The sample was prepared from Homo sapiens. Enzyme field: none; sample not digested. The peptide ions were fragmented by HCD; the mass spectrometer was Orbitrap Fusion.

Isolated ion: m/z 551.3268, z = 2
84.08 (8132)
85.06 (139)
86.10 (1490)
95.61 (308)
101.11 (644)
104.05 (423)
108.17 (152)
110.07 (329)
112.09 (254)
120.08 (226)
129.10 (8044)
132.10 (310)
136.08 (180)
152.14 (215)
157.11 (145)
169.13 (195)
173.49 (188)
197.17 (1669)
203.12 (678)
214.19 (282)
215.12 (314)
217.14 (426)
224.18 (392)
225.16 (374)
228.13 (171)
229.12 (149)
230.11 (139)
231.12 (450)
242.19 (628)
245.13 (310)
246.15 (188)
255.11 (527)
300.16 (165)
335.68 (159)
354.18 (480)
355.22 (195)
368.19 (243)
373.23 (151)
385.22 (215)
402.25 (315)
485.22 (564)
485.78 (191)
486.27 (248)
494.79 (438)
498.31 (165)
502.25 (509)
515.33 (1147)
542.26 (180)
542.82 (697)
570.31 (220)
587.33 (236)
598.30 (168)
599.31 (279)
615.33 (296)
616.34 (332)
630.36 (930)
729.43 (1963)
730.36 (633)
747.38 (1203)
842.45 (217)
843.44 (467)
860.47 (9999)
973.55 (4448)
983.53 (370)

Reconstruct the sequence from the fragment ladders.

The precursor at m/z 551.3268, charge 2+, has a neutral mass of 1100.639 Da.

We read the y series from the C-terminus, starting from water plus a proton (19.018):
y1 132.10: +113.08 = L/I
y2 246.15: +114.05 = N
y4 515.33: +269.18 = possibly L/I + R (order not shown)
y5 630.36: +115.03 = D
y6 729.43: +99.07 = V
y7 860.47: +131.04 = M
y8 973.55: +113.08 = L/I
Last y ion to MH+: 128.10 = K

From the N-terminus, the b series, with one proton (1.007) as its origin:
b2 242.19: +241.18 = possibly K + L/I (order not shown)
b3 373.23: +131.04 = M

Result: KLMVD[269.18 Da]NL, incomplete where a mass is shown. Mass does not tell L from I, so L stands for either.

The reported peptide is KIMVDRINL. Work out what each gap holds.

Gap 269.18 -> RI (269.185)
Total: 1100.638 Da calculated, 1100.639 Da from the precursor.

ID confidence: high, 98%
Interpreted peaks: y1+ at 132.10; y2+ at 246.15; y4+ at 515.33; y5+ at 630.36; y6+ at 729.43; y7+ at 860.47; y8+ at 973.55; b2+ at 242.19; b3+ at 373.23; b8++ at 485.78; y2-H2O+ at 228.13; y2-NH3+ at 229.12; y4-NH3+ at 498.31; y7-H2O+ at 842.45; y7-NH3+ at 843.44; b2-H2O+ at 224.18; b2-NH3+ at 225.16; b3-H2O+ at 355.22; a1+ at 101.11; a2+ at 214.19; precursor-NH3++ at 542.82; int. MV-CO at 203.12; int. IM-CO at 217.14; int. MV at 231.12; int. IM at 245.13; int. DRI at 385.22; int. MVDR at 502.25; imm K-NH3 at 84.08; imm L/I at 86.10; imm M at 104.05; imm R-NH3 at 112.09